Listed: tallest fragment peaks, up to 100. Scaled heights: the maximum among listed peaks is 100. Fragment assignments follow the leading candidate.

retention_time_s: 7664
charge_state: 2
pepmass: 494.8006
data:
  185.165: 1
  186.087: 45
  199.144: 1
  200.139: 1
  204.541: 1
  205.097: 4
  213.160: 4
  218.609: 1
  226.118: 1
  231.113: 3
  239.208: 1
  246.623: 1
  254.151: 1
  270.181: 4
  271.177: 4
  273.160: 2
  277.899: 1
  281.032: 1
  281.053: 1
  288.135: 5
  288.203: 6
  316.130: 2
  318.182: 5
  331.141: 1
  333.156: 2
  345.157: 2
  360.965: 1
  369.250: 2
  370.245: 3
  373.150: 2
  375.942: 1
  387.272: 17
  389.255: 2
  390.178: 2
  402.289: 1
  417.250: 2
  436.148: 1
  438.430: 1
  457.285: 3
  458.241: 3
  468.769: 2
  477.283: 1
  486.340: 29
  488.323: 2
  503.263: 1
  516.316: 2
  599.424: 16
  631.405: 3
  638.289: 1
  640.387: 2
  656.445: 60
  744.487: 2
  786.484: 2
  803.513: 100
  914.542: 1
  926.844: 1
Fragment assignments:
  288.203 y2
  387.272 y3
  486.340 y4
  599.424 y5
  656.445 y6
  803.513 y7
  186.087 b2
  333.156 b3
  390.178 b4
  503.263 b5
  271.177 y2-NH3
  370.245 y3-NH3
  786.484 y7-NH3
  914.542 y8-NH3
  316.130 b3-NH3
  373.150 b4-NH3
  185.165 internal-LV-CO
  199.144 internal-VV
  205.097 internal-FG
  213.160 internal-LV
  270.181 internal-GLV
  318.182 internal-FGL
  369.250 internal-GLVV
  417.250 internal-FGLV
Best match: GQFGLVVLR
Certainty: high, 99%
Mods: none
Theoretical neutral mass: 987.5866 Da
Mass error: +0.1 ppm
Cleavages seen: 6 of 8
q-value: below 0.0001
Source protein: Elongation factor G (fusA-1, Q8KAG9)
Location: 512-520
Taxon: Chlorobaculum tepidum
Measured neutral mass: 987.587 Da

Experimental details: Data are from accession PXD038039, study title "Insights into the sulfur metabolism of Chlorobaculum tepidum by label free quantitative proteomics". Species of origin: Chlorobaculum tepidum TLS. Recorded for this sample: material: whole cell lysate; time: 20 hours post incubation. Protease for the digest: trypsin. Precursors were fragmented using HCD.